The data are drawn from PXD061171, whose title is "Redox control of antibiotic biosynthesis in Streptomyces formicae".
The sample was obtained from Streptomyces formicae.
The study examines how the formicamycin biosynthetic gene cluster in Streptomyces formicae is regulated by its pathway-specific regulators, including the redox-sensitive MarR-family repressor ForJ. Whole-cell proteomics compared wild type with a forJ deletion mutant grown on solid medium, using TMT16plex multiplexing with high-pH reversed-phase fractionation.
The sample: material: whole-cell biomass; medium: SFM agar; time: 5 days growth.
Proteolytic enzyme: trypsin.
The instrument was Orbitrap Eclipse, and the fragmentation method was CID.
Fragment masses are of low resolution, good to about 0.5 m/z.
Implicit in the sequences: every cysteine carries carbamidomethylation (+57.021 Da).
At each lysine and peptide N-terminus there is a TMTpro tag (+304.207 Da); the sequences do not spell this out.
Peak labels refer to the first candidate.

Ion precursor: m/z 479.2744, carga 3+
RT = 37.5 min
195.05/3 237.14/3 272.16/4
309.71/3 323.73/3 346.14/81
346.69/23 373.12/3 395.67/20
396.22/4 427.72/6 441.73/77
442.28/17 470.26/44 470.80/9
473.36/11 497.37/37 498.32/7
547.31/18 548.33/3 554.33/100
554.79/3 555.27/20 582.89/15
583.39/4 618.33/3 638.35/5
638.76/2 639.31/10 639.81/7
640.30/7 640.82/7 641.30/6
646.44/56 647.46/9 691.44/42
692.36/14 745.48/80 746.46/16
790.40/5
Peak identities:
ion	m/z
y2 +PR	272.16
y4 +PQ	497.37
y5 +G	554.33
y6 +H	691.44
y6^2	346.14
y7 +V	790.40
y7^2	395.67
b4	547.31
b5 +V	646.44
b6 +V	745.48
b7^2 +H	441.73
b8^2 +G	470.26
b10^2 +PQ	582.89
precursor-H2O^3	473.36
y4 13C	498.32
b4 13C	548.33
b5 13C	647.46
y6 13C	692.36
b6 13C	746.46
Peptide call: AGGGVVHGPQPR (0.99)
Modifications: only the fixed ones | Theoretical neutral mass: 1434.8016 Da | Mass error: -0.2 ppm | Matched intensity: 81% | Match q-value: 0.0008 | Species: Streptomyces formicae | Order taken from the database: A1-G4, P9-Q10, P11-R12